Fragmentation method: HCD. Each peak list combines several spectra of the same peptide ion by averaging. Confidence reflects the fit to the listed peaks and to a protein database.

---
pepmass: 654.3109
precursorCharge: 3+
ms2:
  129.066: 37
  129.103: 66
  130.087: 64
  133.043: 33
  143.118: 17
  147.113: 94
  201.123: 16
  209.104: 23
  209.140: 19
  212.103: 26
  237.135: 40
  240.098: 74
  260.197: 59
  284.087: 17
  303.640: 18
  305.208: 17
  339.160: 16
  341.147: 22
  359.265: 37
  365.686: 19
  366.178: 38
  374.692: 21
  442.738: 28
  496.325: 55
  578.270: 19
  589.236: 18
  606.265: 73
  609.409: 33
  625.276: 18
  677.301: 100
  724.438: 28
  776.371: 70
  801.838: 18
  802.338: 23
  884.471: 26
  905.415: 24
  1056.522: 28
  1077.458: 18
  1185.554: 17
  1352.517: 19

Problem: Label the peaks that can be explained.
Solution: 147.113: y1 +K, 260.197: y2 +L, 359.265: y3 +V, 496.325: y4 +H, 609.409: y5 +I, 305.208: y5²⁺, 724.438: y6 +D, 884.471: y7 +C(+57.02), 442.738: y7²⁺, 1056.522: y9 +GD, 1185.554: y10 +E, 240.098: b2 +Q(-17.03)Q, 341.147: b3 +T, 606.265: b5 +QH, 303.640: b5²⁺, 677.301: b6 +A, 776.371: b7 +V, 905.415: b8 +E, 1077.458: b10 +GD, 1352.517: b12 +C(+57.02)D, 801.838: b14²⁺ +IH, 129.103: y1-H2O, 130.087: y1-NH3, 589.236: b5-NH3, 212.103: a2, 578.270: a5, 209.104: int HA, 209.140: int HV-CO, 237.135: int HV, 366.178: int DIH, 133.043: C(cam) immonium, 802.338: b14²⁺ iso1

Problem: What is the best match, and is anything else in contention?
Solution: Q(-17.03)QTQHAVEGDC(+57.02)DIHVLK 0.99

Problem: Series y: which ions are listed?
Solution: y1, y2, y3, y4, y5, y6, y7, y9 and y10.

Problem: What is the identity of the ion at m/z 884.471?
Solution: m/z 884.471 is labelled y7, which refers to the last 7 residues (CDIHVLK), charge 1+.

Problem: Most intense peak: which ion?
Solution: Ion b6 is the peak at m/z 677.301: the first 6 residues (QQTQHA), charge 1+.

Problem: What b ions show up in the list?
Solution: b2, b3, b5, b6, b7, b8, b10, b12 and b14.